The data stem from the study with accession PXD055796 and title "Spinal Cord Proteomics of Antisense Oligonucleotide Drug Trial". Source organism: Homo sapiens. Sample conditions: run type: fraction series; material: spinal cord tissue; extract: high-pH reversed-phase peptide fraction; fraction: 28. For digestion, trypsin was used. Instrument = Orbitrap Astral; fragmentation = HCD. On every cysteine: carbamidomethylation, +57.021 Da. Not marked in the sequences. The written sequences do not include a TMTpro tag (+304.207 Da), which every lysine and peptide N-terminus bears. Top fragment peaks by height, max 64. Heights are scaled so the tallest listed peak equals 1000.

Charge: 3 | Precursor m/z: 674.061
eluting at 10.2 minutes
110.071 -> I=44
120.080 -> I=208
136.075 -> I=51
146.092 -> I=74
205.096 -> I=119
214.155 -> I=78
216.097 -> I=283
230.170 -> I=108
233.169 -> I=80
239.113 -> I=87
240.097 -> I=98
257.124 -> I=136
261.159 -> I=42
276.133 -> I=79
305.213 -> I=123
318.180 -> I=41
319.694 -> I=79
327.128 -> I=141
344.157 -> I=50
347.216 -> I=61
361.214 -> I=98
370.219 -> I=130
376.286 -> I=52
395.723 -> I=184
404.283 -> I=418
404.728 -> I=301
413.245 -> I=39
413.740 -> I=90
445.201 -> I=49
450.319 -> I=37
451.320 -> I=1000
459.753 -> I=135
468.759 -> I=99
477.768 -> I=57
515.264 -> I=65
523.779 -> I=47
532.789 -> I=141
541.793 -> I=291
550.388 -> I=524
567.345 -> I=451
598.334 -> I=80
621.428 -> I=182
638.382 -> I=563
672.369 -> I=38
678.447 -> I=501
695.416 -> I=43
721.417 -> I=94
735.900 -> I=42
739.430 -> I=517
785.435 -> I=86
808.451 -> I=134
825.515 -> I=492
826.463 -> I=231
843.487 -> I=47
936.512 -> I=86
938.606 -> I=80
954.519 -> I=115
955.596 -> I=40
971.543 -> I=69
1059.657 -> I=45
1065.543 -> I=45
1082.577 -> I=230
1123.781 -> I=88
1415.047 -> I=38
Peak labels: {"451.320": "y1 +K", "550.388": "y2 +V", "621.428": "y3 +A", "678.447": "y4 +G", "825.515": "y5 +F", "938.606": "y6 +I", "404.283": "b1 +V", "567.345": "b2 +Y", "638.382": "b3 +A", "739.430": "b4 +T", "826.463": "b5 +S", "954.519": "b6 +Q", "1082.577": "b7 +Q", "721.417": "b4-H2O", "808.451": "b5-H2O", "936.512": "b6-H2O", "1065.543": "b7-NH3", "376.286": "a1", "205.096": "FG internal", "216.097": "SQ internal", "257.124": "QQ internal", "261.159": "IF internal", "276.133": "FGA internal", "318.180": "IFG internal", "344.157": "SQQ internal", "445.201": "TSQQ internal", "120.080": "immonium F", "136.075": "immonium Y", "305.213": "tag ion"}
Proposed sequence: VYATSQQIFGAVK
How sure: confident, 99%
Bonds covered: 12 of 12
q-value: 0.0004
Species: Homo sapiens
Precursor neutral mass: 2019.161 Da
Order taken from the database: none